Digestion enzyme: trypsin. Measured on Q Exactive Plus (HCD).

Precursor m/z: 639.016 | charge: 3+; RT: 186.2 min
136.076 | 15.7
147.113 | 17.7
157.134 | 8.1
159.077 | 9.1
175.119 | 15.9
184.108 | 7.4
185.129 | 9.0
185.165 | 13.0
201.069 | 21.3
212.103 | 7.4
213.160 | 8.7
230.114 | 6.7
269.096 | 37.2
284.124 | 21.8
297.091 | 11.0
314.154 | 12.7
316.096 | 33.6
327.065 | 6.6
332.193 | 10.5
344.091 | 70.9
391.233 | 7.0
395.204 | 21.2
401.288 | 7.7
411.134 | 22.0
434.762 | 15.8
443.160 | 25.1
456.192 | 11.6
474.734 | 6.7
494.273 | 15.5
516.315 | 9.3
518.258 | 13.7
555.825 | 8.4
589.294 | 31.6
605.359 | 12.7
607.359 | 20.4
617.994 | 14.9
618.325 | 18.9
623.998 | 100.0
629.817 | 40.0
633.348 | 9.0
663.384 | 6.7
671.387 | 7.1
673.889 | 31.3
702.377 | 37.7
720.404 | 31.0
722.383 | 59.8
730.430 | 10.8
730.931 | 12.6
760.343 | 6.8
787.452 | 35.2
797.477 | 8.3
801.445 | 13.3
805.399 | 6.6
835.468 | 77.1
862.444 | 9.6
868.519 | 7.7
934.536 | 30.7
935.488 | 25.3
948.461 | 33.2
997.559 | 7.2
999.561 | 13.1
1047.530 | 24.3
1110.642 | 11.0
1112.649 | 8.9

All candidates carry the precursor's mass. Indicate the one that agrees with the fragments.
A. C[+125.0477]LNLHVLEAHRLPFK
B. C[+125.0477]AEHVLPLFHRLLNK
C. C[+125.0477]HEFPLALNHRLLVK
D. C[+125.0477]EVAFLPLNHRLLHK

A - C[+125.0477]LNLHVLEAHRLPFK.

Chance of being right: 0.99
Fragment assignments: [(147.11, "y1"), (391.23, "y3"), (797.48, "y6"), (868.52, "y7"), (434.76, "y7++"), (997.56, "y8"), (1110.64, "y9"), (555.83, "y9++"), (605.36, "y10++"), (673.89, "y11++"), (730.43, "y12++"), (787.45, "y13++"), (456.19, "b3"), (805.40, "b6"), (1047.53, "b8"), (201.07, "a1"), (314.15, "a2"), (633.35, "parent-NH3+++"), (730.93, "y12++ M+1")]
Looks chimeric with: APFKNLIASGLVLAADGQK, 3+, precursor 638.37. Ions: y3 332.19, y5 518.26, y6 589.29, b6 671.39, y7 702.38, y8 801.45, b10 999.56, b11 1112.65